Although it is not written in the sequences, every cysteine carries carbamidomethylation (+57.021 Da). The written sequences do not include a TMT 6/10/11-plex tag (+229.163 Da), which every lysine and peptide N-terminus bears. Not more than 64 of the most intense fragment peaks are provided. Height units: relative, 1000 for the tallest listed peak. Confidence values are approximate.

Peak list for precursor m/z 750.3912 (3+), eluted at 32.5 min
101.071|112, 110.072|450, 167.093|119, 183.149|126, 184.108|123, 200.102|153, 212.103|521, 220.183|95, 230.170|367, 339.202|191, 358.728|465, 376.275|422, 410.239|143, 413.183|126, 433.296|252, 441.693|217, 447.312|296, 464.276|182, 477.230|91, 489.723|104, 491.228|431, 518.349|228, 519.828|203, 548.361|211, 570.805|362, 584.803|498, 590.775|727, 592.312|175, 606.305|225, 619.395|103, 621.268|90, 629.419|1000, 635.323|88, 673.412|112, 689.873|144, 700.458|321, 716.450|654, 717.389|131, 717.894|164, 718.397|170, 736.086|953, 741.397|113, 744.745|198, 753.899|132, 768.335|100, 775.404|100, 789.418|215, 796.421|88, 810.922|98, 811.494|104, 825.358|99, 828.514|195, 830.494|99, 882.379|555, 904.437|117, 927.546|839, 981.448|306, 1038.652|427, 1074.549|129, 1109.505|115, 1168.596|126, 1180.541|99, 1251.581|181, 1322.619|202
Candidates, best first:
- CACFGGVQAAAPNPTAAK (near certain, 99%)
Modifications: only the fixed ones; Molecular formula: C91[13C]8H159N25[15N]2O28S2; Share of listed intensity explained: 34%; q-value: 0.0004; Source protein: cytochrome-c3 hydrogenase (DQK91_07030, A0A6P1ZIM3); Location: 162-179; Organism: Oceanidesulfovibrio marinus; Measured neutral mass: 2248.152 Da; Specificity: one end was not made by the enzyme
Fragment ions:
101.071|112 [immonium Q], 110.072|450 [unknown], 167.093|119 [unknown], 183.149|126 [unknown], 184.108|123 [unknown], 200.102|153 [unknown], 212.103|521 [unknown], 220.183|95 [unknown], 230.170|367 [tag ion], 339.202|191 [unknown], 358.728|465 [y5^2+], 376.275|422 [y1], 410.239|143 [unknown], 413.183|126 [unknown], 433.296|252 [unknown], 441.693|217 [unknown], 447.312|296 [y2], 464.276|182 [y7^2+], 477.230|91 [unknown], 489.723|104 [unknown], 491.228|431 [unknown], 518.349|228 [y3], 519.828|203 [unknown], 548.361|211 [unknown], 570.805|362 [unknown], 584.803|498 [unknown], 590.775|727 [unknown], 592.312|175 [unknown], 606.305|225 [unknown], 619.395|103 [y4], 621.268|90 [b3], 629.419|1000 [unknown], 635.323|88 [unknown], 673.412|112 [unknown], 689.873|144 [unknown], 700.458|321 [unknown], 716.450|654 [y5], 717.389|131 [unknown], 717.894|164 [unknown], 718.397|170 [unknown], 736.086|953 [unknown], 741.397|113 [unknown], 744.745|198 [unknown], 753.899|132 [unknown], 768.335|100 [b4], 775.404|100 [unknown], 789.418|215 [unknown], 796.421|88 [unknown], 810.922|98 [unknown], 811.494|104 [unknown], 825.358|99 [b5], 828.514|195 [unknown], 830.494|99 [y6], 882.379|555 [b6], 904.437|117 [unknown], 927.546|839 [y7], 981.448|306 [b7], 1038.652|427 [unknown], 1074.549|129 [unknown], 1109.505|115 [b8], 1168.596|126 [unknown], 1180.541|99 [b9], 1251.581|181 [b10], 1322.619|202 [b11]

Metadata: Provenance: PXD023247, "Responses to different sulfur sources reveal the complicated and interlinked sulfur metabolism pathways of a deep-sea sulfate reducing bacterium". Taxonomy: Oceanidesulfovibrio marinus. Sample details: run type: fraction series; strain: CS1; material: cells. The protease here was trypsin. Acquisition details: instrument Q Exactive Plus, fragmentation HCD.